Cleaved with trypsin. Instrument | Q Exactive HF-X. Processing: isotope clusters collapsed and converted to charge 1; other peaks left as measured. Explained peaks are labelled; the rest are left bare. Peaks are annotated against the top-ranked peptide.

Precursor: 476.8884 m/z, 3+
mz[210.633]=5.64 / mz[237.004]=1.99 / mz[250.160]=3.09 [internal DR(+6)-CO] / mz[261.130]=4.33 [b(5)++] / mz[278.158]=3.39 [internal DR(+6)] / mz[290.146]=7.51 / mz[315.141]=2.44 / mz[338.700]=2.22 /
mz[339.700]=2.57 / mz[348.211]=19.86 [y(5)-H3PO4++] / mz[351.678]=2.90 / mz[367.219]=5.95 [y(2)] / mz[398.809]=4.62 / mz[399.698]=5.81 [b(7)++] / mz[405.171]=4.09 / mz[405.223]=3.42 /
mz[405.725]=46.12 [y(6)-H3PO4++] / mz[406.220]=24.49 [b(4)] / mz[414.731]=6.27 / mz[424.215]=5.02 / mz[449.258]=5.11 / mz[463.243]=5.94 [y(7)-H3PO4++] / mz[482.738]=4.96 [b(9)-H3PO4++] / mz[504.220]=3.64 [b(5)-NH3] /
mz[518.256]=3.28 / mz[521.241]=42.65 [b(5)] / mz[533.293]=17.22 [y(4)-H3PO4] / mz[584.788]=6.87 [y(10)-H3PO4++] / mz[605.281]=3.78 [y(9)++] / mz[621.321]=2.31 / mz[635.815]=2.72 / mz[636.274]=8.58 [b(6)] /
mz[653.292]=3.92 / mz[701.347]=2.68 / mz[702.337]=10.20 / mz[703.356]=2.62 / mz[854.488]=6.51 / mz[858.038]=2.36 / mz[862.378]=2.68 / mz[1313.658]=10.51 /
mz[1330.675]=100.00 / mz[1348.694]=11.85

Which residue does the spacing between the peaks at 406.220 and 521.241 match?
Here the gap is 115.021, a match for aspartate (D) with its residue mass of 115.027.

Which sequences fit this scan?
1) R(+6)GADDDR(+6)PS(ph)WR(+6), 99%

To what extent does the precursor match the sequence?
Computed m/z 476.8887, giving -0.5 ppm error.